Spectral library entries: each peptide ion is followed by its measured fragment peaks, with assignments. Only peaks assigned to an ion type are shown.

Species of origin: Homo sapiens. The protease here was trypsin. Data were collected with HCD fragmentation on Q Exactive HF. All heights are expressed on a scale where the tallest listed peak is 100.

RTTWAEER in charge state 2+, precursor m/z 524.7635
{84.045, 8} = immonium E-H2O
{102.055, 15} = immonium E
{112.088, 18} = immonium R-NH3
{157.110, 16} = y1-H2O
{158.093, 21} = y1-NH3
{175.120, 100} = y1
{241.131, 5} = b2-NH3
{287.135, 8} = y2-NH3
{304.162, 93} = y2
{504.245, 6} = y4
{515.760, 31} = precursor-H2O²⁺
{516.251, 92} = precursor-NH3²⁺
{545.284, 7} = b4
{588.326, 7} = a5
{616.315, 19} = b5
{690.323, 7} = y5
{717.374, 23} = a6
{728.341, 10} = b6-NH3
{745.365, 67} = b6
{791.368, 13} = y6
{846.411, 26} = a7
{874.413, 24} = b7
{892.417, 28} = y7
Match probability: 99%

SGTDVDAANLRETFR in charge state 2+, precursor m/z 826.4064
{175.119, 22} = y1
{246.107, 3} = b3
{343.122, 4} = b4-H2O
{361.137, 10} = b4
{423.236, 8} = y3
{442.193, 3} = b5-H2O
{503.772, 3} = y8²⁺
{539.295, 100} = y9²⁺
{552.276, 4} = y4
{596.804, 4} = y10²⁺
{637.331, 3} = y11-H2O²⁺
{646.345, 44} = y11²⁺
{691.351, 5} = y5-NH3
{695.346, 2} = y12-NH3²⁺
{817.404, 13} = precursor-H2O²⁺
{817.902, 22} = precursor-NH3²⁺
{918.479, 7} = y7-NH3
{989.521, 7} = y8-NH3
{1060.546, 7} = y9-NH3
{1175.582, 14} = y10-NH3
{1229.568, 5} = b12
{1330.612, 2} = b13
{1477.698, 6} = b14
Match probability: 99%

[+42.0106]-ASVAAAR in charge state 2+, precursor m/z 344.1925
{60.045, 11} = immonium S
{72.082, 45} = immonium V
{86.061, 8} = a1
{112.088, 1} = immonium R-NH3
{114.056, 11} = b1
{115.088, 2} = internal-AA-CO
{143.083, 2} = internal-AA
{143.118, 3} = internal-VA-CO
{158.093, 5} = y1-NH3
{159.113, 38} = internal-SV-CO
{169.097, 4} = internal-SV-H2O
{171.113, 7} = internal-VA
{175.119, 31} = y1
{183.077, 6} = b2-H2O
{187.108, 12} = internal-SV
{201.087, 9} = b2
{214.120, 1} = internal-AAA
{229.130, 6} = y2-NH3
{246.156, 8} = y2
{258.145, 1} = internal-SVA
{272.161, 4} = a3
{282.145, 9} = b3-H2O
{300.157, 5} = b3
{317.194, 19} = y3
{335.189, 2} = precursor-H2O²⁺
{388.231, 100} = y4
{487.301, 11} = y5
{574.333, 10} = y6
Match probability: 99%

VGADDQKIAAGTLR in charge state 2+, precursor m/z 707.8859
{101.071, 5} = immonium Q
{129.066, 3} = internal-GA
{129.103, 22} = a2
{157.097, 19} = b2
{158.092, 2} = y1-NH3
{175.119, 27} = y1
{187.071, 2} = internal-AD
{228.135, 10} = b3
{231.062, 4} = internal-DD
{244.093, 12} = internal-DQ
{257.161, 4} = internal-QK
{271.177, 3} = y2-NH3
{288.203, 4} = y2
{302.099, 5} = internal-ADD
{343.161, 13} = b4
{359.120, 17} = internal-DDQ
{389.252, 3} = y3
{415.265, 3} = y8²⁺
{440.176, 6} = b5-H2O
{446.272, 26} = y4
{458.189, 19} = b5
{470.290, 9} = y9-H2O²⁺
{470.784, 13} = y9-NH3²⁺
{479.295, 8} = y9²⁺
{485.274, 2} = internal-DQKI
{517.309, 35} = y5
{536.809, 10} = y10²⁺
{558.252, 4} = a6
{568.236, 5} = b6-H2O
{569.225, 4} = b6-NH3
{571.319, 3} = y6-NH3
{586.245, 8} = b6
{588.347, 100} = y6
{594.323, 14} = y11²⁺
{621.329, 3} = y12-NH3²⁺
{629.841, 20} = y12²⁺
{649.842, 5} = y13-NH3²⁺
{658.352, 55} = y13²⁺
{696.335, 2} = b7-H2O
{697.320, 3} = b7-NH3
{698.882, 18} = precursor-H2O²⁺
{699.378, 24} = precursor-NH3²⁺
{701.431, 95} = y7
{714.342, 14} = b7
{809.415, 11} = b8-H2O
{810.404, 5} = b8-NH3
{827.427, 19} = b8
{829.527, 52} = y8
{898.463, 7} = b9
{940.557, 9} = y9-NH3
{957.586, 31} = y9
{969.491, 5} = b10
{1055.589, 3} = y10-NH3
{1072.609, 14} = y10
{1187.639, 10} = y11
{1258.670, 3} = y12
{1315.699, 4} = y13
Match probability: 99%

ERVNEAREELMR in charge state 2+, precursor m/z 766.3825
{112.087, 3} = immonium R-NH3
{157.109, 4} = y1-H2O
{158.093, 2} = y1-NH3
{175.119, 22} = y1
{269.125, 4} = b2-NH3
{286.148, 2} = b2
{419.247, 5} = y3
{499.263, 3} = b4
{548.286, 3} = y4
{623.817, 3} = y10²⁺
{628.300, 4} = b5
{659.324, 2} = y5-H2O
{677.326, 2} = y5
{679.328, 5} = b11²⁺
{693.354, 4} = y11-NH3²⁺
{701.867, 12} = y11²⁺
{757.383, 43} = precursor-H2O²⁺
{757.877, 100} = precursor-NH3²⁺
{816.405, 6} = y6-NH3
{855.447, 3} = b7
{904.469, 3} = y7
{984.486, 2} = b8
{1096.509, 2} = b9-NH3
{1113.527, 2} = b9
{1228.607, 5} = y10-H2O
{1246.619, 2} = y10
{1329.660, 2} = a11
{1357.649, 5} = b11
Match probability: 99%